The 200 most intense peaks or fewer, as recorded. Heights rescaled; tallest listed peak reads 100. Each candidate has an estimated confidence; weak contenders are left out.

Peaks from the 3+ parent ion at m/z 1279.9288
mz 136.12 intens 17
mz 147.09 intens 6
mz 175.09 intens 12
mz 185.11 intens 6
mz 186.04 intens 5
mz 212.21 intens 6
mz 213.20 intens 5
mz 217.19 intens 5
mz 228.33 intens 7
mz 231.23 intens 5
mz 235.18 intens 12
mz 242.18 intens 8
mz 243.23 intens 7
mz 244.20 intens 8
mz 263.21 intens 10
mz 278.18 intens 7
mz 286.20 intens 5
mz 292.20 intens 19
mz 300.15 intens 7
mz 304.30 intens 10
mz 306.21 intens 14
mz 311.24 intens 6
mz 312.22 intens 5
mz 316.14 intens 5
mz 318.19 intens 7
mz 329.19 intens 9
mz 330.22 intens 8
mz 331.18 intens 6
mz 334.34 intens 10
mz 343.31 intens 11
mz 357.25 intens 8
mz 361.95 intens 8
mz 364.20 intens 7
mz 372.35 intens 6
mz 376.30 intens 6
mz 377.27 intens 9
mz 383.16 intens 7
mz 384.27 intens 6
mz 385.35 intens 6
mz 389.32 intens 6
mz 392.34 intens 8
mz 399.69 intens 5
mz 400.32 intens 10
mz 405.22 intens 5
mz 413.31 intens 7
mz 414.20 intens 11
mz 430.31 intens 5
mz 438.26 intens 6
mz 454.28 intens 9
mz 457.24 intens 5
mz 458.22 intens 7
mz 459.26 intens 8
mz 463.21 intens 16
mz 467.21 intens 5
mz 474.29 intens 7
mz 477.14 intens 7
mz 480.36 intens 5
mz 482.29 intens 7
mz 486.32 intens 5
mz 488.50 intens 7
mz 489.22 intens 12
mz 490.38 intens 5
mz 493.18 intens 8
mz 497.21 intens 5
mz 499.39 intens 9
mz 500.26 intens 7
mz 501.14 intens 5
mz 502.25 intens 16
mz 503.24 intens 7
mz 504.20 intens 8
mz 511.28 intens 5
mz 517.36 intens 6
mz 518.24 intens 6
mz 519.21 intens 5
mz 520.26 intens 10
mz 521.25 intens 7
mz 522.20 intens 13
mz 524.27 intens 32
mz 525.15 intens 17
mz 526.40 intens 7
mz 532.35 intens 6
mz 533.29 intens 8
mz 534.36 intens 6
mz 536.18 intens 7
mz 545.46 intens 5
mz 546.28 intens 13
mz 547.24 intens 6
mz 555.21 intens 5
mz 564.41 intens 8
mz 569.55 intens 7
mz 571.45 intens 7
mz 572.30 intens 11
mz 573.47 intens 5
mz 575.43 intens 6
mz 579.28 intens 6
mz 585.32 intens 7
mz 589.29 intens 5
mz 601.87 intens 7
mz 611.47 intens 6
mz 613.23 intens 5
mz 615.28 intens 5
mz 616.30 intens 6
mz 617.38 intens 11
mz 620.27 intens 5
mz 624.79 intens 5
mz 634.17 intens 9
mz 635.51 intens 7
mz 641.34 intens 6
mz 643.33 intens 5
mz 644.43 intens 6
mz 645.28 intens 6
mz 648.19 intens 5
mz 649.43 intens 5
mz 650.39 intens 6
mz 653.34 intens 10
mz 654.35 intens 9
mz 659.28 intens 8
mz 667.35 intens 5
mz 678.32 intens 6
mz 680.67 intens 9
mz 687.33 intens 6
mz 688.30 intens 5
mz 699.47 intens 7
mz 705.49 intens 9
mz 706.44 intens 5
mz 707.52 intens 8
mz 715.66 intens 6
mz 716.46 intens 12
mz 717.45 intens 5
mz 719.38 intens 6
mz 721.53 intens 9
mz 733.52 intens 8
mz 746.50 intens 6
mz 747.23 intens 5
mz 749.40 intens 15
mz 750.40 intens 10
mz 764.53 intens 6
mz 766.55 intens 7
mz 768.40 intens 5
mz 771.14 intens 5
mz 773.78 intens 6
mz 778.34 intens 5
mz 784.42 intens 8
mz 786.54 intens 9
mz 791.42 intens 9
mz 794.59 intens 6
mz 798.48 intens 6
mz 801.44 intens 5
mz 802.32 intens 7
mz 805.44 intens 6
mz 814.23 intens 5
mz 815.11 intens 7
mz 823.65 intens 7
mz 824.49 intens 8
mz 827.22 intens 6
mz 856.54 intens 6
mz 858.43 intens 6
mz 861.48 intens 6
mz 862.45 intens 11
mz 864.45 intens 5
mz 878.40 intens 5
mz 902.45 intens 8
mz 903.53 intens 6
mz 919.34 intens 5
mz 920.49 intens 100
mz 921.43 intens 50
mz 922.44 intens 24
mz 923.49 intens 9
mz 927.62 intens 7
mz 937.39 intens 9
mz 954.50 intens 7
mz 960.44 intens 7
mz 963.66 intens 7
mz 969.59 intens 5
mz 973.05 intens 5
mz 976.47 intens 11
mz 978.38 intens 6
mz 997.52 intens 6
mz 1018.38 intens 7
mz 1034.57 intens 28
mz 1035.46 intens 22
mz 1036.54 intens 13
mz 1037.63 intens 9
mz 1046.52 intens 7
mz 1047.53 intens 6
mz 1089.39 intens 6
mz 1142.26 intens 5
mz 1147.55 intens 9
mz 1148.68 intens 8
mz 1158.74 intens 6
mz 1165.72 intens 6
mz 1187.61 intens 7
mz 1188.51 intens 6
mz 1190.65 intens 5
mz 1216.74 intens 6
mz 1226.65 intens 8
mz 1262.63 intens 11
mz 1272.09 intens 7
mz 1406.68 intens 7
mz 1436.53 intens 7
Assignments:
- 175.09: y1 +R
- 304.30: y2 +E
- 467.21: y3 +Y
- 524.27: y4 +G
- 653.34: y5 +E
- 920.49: y8 +PGL
- 1034.57: y9 +N
- 1147.55: y10 +L
- 235.18: b2 +AY
- 292.20: b3 +G
- 405.22: b4 +I
- 861.48: b8
- 976.47: b9 +D
- 749.40: y6-NH3
- 502.25: b5-NH3
- 617.38: b6-NH3
- 377.27: a4
- 136.12: immonium Y
- 503.24: b5-NH3 13C
- 921.43: y8 13C
- 1035.46: y9 13C
- 1148.68: y10 13C
Matches:
- AYGINDVQDIVYNPSYDTLYQEELNPGLEGYER, probable, 90%
Monoisotopic mass: 3836.7693 Da
Bonds covered: 13 of 32
Precursor neutral mass: 3836.765 Da
Order taken from the database: A1-Y2, N5-Q8, I10-E23, P26-L28

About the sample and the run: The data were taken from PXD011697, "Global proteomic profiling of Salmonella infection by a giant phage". Sample origin: Salmonella phage SPN3US. Sample details: material: cells; medium: M9CA medium with glucose. The peptides result from digestion with trypsin. Spectra were acquired on Orbitrap Fusion Lumos. MS2 resolution: low (0.5 m/z tolerance).